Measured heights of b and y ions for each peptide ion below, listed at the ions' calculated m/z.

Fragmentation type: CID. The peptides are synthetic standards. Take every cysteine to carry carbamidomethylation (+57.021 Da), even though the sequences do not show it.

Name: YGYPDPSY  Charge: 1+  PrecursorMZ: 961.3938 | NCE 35
366.166 42 y_3
384.155 12 b_3
481.208 4 b_4
578.246 100 y_5
596.235 45 b_5
693.288 2 b_6
741.309 30 y_6
780.320 21 b_7
798.330 3 y_7

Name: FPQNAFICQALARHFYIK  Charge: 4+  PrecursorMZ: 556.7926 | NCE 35
245.128 1 b_2
373.554 1 y_9³⁺
416.240 3 y_10³⁺
423.260 1 y_3
432.248 1 y_6²⁺
467.767 6 y_7²⁺
469.584 30 y_11³⁺
487.230 4 b_4
507.278 21 y_12³⁺
524.309 23 y_8²⁺
570.329 1 y_4
579.980 2 y_14³⁺
617.994 3 y_15³⁺
623.856 23 y_10²⁺
655.658 17 b_16³⁺
660.681 3 y_16³⁺
693.352 31 b_17³⁺
703.872 100 y_11²⁺
705.336 67 b_6
707.388 5 y_5
760.414 42 y_12²⁺
818.420 11 b_7
833.948 6 y_13²⁺
869.466 1 y_14²⁺

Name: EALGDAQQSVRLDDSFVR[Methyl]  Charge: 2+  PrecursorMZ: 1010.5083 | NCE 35
522.303 100 y_4
560.809 1 y_9²⁺
604.325 1 y_10²⁺
637.330 43 y_5
668.354 2 y_11²⁺
685.315 1 b_7
732.384 2 y_12²⁺
752.357 5 y_6
767.902 92 y_13²⁺
813.374 1 b_8
825.416 4 y_14²⁺
853.926 3 y_15²⁺
865.441 8 y_7
866.910 3 b_16²⁺
900.406 1 b_9
910.469 4 y_16²⁺
945.987 41 y_17²⁺
1155.575 4 b_11
1268.659 2 b_12
1383.686 37 b_13
1498.713 87 b_14
1732.814 2 b_16
1831.882 7 b_17

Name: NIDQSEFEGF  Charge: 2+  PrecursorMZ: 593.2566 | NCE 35
223.108 27 y_2
228.134 3 b_2
343.161 2 b_3
352.150 8 y_3
471.220 19 b_4
499.219 100 y_4
558.252 15 b_5
628.261 12 y_5
687.294 85 b_6
715.293 24 y_6
834.363 20 b_7
843.352 7 y_7
958.379 4 y_8
963.405 48 b_8
1020.427 19 b_9

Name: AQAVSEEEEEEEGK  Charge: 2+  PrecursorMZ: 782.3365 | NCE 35
271.140 19 b_3
333.177 5 y_3
370.208 14 b_4
457.241 3 b_5
462.219 9 y_4
586.283 6 b_6
591.262 12 y_5
647.270 1 y_11²⁺
682.789 11 y_12²⁺
715.326 7 b_7
720.305 13 y_6
746.818 4 y_13²⁺
844.368 6 b_8
849.347 19 y_7
973.411 7 b_9
978.390 26 y_8
1102.453 8 b_10
1107.432 22 y_9
1194.464 100 y_10
1231.496 8 b_11
1293.533 27 y_11
1360.539 12 b_12
1364.570 45 y_12
1417.560 3 b_13

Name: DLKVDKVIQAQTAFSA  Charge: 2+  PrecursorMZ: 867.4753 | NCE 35
324.155 4 y_3
357.213 2 b_3
395.193 3 y_4
456.282 12 b_4
496.240 8 y_5
520.311 4 b_9²⁺
555.830 4 b_10²⁺
571.309 13 b_5
582.325 2 y_11²⁺
619.859 8 b_11²⁺
624.299 15 y_6
639.838 2 y_12²⁺
670.383 7 b_12²⁺
689.372 9 y_13²⁺
695.336 18 y_7
699.404 12 b_6
705.901 29 b_13²⁺
753.420 21 y_14²⁺
779.435 58 b_14²⁺
798.472 37 b_7
809.962 55 y_15²⁺
823.394 100 y_8
911.556 59 b_8
936.479 25 y_9
1035.547 3 y_10
1039.615 40 b_9
1110.652 36 b_10
1163.642 12 y_11
1238.710 26 b_11
1278.669 11 y_12
1339.758 5 b_12
1377.737 9 y_13
1410.795 8 b_13
1505.832 1 y_14

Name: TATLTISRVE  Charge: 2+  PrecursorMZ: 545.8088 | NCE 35
173.092 8 b_2
247.129 41 y_2
274.140 14 b_3
302.177 4 y_5²⁺
352.701 5 y_6²⁺
387.224 15 b_4
403.230 51 y_3
409.243 3 y_7²⁺
422.748 63 b_8²⁺
459.766 36 y_8²⁺
472.282 57 b_9²⁺
488.271 27 b_5
490.262 100 y_4
495.285 5 y_9²⁺
601.356 24 b_6
603.346 64 y_5
688.388 15 b_7
704.394 97 y_6
817.478 21 y_7
844.489 90 b_8
918.525 32 y_8
943.557 86 b_9

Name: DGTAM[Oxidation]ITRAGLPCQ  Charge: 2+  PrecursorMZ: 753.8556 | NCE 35
307.107 2 y_2
404.160 62 y_3
517.244 3 y_4
574.265 2 y_5
645.302 4 y_6
680.821 3 b_13²⁺
696.342 4 y_13²⁺
706.308 1 b_7
801.404 2 y_7
862.409 5 b_8
902.451 2 y_8
933.446 4 b_9
990.467 3 b_10
1103.551 100 b_11

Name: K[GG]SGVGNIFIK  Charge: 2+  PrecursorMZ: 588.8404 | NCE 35
260.197 9 y_2
330.177 25 b_2
385.711 2 b_7²⁺
387.199 7 b_3
407.265 30 y_3
459.246 2 b_8²⁺
467.771 11 y_9²⁺
486.267 34 b_4
515.788 2 b_9²⁺
520.349 7 y_4
543.289 4 b_5
634.392 5 y_5
657.331 5 b_6
691.414 66 y_6
770.416 21 b_7
790.482 13 y_7
847.504 100 y_8
917.484 21 b_8
934.536 22 y_9
1030.568 28 b_9

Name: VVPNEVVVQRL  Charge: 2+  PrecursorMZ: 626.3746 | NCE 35
199.144 1 b_2
288.203 2 y_2
416.262 3 y_3
515.330 4 y_4
527.306 100 y_9²⁺
539.282 2 b_5
560.827 18 b_10²⁺
576.840 1 y_10²⁺
614.398 3 y_5
638.351 2 b_6
713.467 2 y_6
737.419 3 b_7
836.488 2 b_8
964.546 2 b_9
1053.605 9 y_9

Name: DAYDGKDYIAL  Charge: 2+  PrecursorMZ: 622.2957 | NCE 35
203.139 14 y_2
316.223 2 y_3
350.135 6 b_3
464.688 2 b_8²⁺
465.162 7 b_4
521.230 30 b_9²⁺
529.264 25 y_9²⁺
556.748 100 b_10²⁺
594.313 2 y_5
650.278 3 b_6
722.408 1 y_6
765.305 1 b_7
779.430 9 y_7
894.457 16 y_8
928.368 11 b_8
1041.452 57 b_9
1057.520 4 y_9
1112.490 19 b_10